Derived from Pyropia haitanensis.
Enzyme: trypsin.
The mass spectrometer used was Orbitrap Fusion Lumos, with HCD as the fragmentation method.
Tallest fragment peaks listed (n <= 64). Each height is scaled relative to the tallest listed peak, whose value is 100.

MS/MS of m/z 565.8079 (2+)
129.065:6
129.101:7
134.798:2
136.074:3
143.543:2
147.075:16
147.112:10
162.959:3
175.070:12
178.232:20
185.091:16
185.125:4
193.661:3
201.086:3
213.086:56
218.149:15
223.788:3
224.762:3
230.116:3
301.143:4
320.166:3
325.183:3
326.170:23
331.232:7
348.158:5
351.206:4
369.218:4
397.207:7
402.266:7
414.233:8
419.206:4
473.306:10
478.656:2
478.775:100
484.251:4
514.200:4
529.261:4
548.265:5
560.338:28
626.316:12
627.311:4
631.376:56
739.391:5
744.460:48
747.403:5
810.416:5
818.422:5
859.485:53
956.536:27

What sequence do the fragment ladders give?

For precursor m/z 565.8079 and charge 2+: neutral mass 1129.601 Da.

y series | from C-terminus | start H2O + H+ (19.018):
y1 147.112: +128.094 = K
y2 218.149: +71.037 = A
y3 331.232: +113.083 = L/I
y4 402.266: +71.034 = A
y5 473.306: +71.040 = A
y6 560.338: +87.032 = S
y7 631.376: +71.038 = A
y8 744.460: +113.084 = L/I
y9 859.485: +115.025 = D
y10 956.536: +97.051 = P
From the last y ion to the whole peptide (MH+): 174.07 = perhaps S + S

These steps get as far as [174.07]PDLASAALAK, leaving the gaps open. Any L could be I.

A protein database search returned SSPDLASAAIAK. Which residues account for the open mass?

174.07: SS, 174.064 by calculation
Calculated mass 1129.598 Da; observed 1129.601 Da.

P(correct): 0.99
Fragment ions: 129.101 is y1-H2O | 147.075 is a2 | 147.112 is y1 | 175.070 is b2 | 185.091 is internal-SP | 213.086 is internal-PD | 218.149 is y2 | 326.170 is internal-PDL | 331.232 is y3 | 397.207 is internal-PDLA | 402.266 is y4 | 473.306 is y5 | 478.775 is y10++ | 560.338 is y6 | 631.376 is y7 | 744.460 is y8 | 859.485 is y9 | 956.536 is y10